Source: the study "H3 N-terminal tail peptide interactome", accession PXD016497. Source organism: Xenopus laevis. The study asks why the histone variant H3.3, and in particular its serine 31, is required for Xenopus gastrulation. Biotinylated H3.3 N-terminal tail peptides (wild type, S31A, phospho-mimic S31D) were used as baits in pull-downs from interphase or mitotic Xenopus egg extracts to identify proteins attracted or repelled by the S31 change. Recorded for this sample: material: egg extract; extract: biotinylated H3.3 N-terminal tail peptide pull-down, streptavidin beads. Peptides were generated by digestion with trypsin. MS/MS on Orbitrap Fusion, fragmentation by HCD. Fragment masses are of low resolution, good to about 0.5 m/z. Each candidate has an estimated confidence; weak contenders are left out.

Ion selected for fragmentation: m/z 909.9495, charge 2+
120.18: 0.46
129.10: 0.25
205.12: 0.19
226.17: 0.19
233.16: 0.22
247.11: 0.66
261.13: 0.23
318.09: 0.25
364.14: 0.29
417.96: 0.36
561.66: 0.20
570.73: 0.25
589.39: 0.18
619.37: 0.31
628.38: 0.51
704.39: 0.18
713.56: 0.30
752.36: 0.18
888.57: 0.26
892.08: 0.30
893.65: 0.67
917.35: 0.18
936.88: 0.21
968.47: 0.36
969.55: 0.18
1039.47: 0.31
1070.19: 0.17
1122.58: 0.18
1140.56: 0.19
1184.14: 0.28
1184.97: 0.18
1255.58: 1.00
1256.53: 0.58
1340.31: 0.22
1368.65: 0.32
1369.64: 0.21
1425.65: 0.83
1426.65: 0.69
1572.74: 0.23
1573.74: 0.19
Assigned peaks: 247.11 y2; 364.14 b3; 589.39 b5; 752.36 b6; 968.47 b8; 1039.47 b9; 1140.56 b10; 570.73 b10++; 1255.58 b11; 628.38 b11++; 1368.65 b12; 1425.65 b13; 713.56 b13++; 1572.74 b14; 1122.58 b10-H2O; 120.18 F immonium; 969.55 b8 M+1; 1256.53 b11 M+1; 1369.64 b12 M+1; 1426.65 b13 M+1; 1573.74 b14 M+1
Proposed sequence: ILHPQYSEATDLGFLD
Estimated probability: 99%
Alternative assignments: none close
Mods: none
Formula: C83H123N19O27
Matched intensity: 62%
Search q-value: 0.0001
Protein: Ubiquitin-like domain-containing protein (XELAEV_18041690mg, A0A974H5N2)
Observed mass: 1817.884 Da
Order not fixed by the main ion series: I1-H3, P4-Q5, S7-E8, L15-D16